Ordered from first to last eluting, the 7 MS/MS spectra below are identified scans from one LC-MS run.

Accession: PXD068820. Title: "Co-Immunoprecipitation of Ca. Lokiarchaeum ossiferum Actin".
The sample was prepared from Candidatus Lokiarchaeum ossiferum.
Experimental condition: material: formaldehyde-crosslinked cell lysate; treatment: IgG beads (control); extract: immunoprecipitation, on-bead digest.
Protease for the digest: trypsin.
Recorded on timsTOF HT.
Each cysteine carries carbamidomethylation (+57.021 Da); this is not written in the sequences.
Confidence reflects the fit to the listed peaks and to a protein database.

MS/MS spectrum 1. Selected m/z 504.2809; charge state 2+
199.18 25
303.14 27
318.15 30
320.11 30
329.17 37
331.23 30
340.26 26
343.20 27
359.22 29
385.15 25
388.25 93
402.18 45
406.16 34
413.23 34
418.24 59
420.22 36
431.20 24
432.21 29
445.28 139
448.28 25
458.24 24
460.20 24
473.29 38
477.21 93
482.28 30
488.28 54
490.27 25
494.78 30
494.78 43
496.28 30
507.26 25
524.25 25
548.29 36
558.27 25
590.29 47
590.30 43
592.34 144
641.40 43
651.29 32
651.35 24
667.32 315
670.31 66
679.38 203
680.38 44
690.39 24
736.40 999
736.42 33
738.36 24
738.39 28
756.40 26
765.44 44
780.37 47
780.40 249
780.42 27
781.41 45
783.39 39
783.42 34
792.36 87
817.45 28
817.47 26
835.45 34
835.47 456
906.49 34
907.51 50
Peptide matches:
1) TAVGSFGGALK [almost certain]
Interpreted peaks:
331.23 → y3
388.25 → y4
418.24 → y9^2+
445.28 → y5
592.34 → y6
679.38 → y7
736.40 → y8
817.45 → y9-H2O
835.47 → y9
906.49 → y10

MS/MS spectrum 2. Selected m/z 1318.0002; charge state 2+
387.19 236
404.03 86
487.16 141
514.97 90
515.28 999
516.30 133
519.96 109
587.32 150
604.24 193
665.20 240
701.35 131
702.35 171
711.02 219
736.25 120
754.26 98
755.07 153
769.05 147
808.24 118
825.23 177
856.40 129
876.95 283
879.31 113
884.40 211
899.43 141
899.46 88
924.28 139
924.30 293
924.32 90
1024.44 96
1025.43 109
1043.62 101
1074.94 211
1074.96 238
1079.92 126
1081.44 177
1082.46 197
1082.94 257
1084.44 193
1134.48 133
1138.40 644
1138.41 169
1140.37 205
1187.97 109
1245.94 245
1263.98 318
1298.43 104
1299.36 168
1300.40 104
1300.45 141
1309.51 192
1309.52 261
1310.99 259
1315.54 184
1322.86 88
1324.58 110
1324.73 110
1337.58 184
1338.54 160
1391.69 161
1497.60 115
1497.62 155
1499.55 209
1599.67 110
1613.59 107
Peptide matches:
1) CTGCGECVDVCPSECYDAPVDGK [highly likely]
Interpreted peaks:
515.28 → y5
665.20 → b6
701.35 → y7
825.23 → b7
924.30 → b8
1024.44 → y9
1025.43 → y9 M+1
1138.40 → b10
1298.43 → b11
1337.58 → y12
1497.60 → y13

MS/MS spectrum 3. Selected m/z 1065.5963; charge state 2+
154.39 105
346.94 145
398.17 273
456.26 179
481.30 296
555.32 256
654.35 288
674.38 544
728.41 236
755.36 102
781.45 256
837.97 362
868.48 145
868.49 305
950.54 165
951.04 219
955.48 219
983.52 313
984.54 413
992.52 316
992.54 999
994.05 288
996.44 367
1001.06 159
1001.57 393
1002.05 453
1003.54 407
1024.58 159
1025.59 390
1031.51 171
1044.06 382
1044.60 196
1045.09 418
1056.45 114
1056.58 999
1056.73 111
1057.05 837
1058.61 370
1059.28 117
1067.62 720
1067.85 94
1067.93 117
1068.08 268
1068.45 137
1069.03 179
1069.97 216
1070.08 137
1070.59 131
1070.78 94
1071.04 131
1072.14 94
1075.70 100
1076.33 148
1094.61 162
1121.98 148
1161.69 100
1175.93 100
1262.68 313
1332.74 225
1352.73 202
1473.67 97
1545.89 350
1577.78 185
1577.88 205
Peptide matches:
1) ETPSVAAVIRPTQGPAVATHK [highly likely]
Interpreted peaks:
456.26 → y4
555.32 → y5
837.97 → b17^2+
868.48 → b9
950.54 → y19^2+
951.04 → y19^2+ M+1
983.52 → b20-H2O^2+
992.52 → y10-NH3
992.54 → b20^2+
1001.06 → y20^2+
1024.58 → b10
1056.58 → parent-H2O^2+
1262.68 → y12
1332.74 → b13-H2O
1545.89 → y15

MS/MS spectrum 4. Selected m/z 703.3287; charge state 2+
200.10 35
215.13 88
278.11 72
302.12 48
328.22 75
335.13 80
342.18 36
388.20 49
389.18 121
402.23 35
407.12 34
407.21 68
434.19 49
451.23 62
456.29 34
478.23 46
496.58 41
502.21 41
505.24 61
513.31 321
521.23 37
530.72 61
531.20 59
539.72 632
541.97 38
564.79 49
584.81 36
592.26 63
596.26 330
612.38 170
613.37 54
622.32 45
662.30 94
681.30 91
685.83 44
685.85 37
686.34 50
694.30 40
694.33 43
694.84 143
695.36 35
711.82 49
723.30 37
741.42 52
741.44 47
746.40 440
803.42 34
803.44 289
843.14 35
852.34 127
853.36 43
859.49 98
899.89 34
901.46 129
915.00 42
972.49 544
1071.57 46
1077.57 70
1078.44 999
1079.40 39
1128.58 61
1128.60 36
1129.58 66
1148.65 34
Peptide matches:
1) TLLPEEMDENSK [highly likely]
Interpreted peaks:
328.22 → b3
530.72 → y9-H2O^2+
531.20 → y9-NH3^2+
539.72 → y9^2+
592.26 → y5
596.26 → y10^2+
723.30 → y6
852.34 → y7
1078.44 → y9

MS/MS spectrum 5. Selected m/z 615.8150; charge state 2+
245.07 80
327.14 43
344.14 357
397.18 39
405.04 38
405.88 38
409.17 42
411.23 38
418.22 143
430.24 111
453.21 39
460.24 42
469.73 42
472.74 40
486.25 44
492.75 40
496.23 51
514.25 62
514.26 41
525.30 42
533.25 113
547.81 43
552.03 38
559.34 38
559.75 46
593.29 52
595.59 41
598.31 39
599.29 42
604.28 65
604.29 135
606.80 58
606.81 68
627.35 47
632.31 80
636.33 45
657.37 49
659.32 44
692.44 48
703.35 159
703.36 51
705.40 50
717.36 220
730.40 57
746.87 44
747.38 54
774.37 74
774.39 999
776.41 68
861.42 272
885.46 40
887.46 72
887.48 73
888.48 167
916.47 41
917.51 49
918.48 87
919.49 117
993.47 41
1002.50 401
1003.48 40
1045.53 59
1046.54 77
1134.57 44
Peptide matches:
1) VEDIGLADWGR [almost certain]
Interpreted peaks:
344.14 → b3
418.22 → y3
492.75 → y9-H2O^2+
496.23 → b5-H2O
514.26 → b5
533.25 → y4
604.29 → y5
606.80 → parent-H2O^2+
627.35 → b6
717.36 → y6
774.39 → y7
887.48 → y8
1002.50 → y9

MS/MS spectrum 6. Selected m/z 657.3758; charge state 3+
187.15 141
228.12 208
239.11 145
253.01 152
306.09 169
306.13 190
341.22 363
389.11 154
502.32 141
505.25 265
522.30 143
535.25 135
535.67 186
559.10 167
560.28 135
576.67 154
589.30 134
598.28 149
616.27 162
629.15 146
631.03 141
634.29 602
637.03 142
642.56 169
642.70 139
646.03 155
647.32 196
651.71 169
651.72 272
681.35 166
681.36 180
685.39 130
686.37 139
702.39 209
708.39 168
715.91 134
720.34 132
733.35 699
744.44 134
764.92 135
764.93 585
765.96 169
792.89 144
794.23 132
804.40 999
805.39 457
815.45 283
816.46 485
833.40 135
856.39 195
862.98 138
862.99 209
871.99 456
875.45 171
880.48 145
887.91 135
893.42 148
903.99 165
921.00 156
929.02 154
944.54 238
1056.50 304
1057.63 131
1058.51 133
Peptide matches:
1) INLTLQETIAELEQVKK [highly likely]
Interpreted peaks:
341.22 → b3
651.71 → parent-NH3^3+
708.39 → y12^2+
764.93 → y13^2+
815.45 → y14^2+
862.99 → y15-H2O^2+
871.99 → y15^2+
903.99 → b16-NH3^2+
929.02 → y16^2+
944.54 → y8
1057.63 → y9

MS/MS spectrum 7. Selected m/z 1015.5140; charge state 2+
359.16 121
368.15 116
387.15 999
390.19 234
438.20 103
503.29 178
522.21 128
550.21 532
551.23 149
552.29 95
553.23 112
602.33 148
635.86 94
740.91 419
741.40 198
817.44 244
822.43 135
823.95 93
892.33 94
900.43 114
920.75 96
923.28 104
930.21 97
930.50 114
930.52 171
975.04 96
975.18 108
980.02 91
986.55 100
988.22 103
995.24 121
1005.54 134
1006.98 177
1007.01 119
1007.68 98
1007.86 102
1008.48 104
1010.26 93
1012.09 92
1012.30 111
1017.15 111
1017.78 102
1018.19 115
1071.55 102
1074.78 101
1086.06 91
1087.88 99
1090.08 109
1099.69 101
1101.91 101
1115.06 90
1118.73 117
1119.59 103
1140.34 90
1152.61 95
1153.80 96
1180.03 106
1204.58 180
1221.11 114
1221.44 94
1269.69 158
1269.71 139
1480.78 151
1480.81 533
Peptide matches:
1) (+42.01)-SQEYPNPELLNSIINEK [highly likely]
Interpreted peaks:
359.16 → a3
387.15 → b3
390.19 → y3
438.20 → internal PNPE
503.29 → y4
550.21 → b4
740.91 → y13^2+
817.44 → y7
822.43 → y14^2+
930.52 → y8
1007.01 → parent-NH3^2+
1269.71 → y11
1480.81 → y13